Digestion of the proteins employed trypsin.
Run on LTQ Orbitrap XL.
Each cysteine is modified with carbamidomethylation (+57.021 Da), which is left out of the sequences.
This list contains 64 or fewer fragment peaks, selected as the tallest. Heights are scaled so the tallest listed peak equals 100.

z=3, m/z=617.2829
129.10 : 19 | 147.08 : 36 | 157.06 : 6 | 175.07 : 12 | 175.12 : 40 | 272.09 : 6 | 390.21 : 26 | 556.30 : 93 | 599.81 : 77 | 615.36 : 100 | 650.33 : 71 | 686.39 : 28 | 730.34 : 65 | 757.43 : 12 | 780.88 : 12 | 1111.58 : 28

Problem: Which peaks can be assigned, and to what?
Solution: y1 = 175.12 | y5 = 615.36 | y6 = 686.39 | y7 = 757.43 | y10 = 1111.58 | y10++ = 556.30 | y11++ = 599.81 | y12++ = 650.33 | y13++ = 730.34 | y14++ = 780.88 | b2 = 175.07 | b2-H2O = 157.06 | b3-H2O = 272.09 | a2 = 147.08

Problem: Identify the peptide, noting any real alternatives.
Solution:
#1 SSDTCTSPEQAAPSKQR [0.98]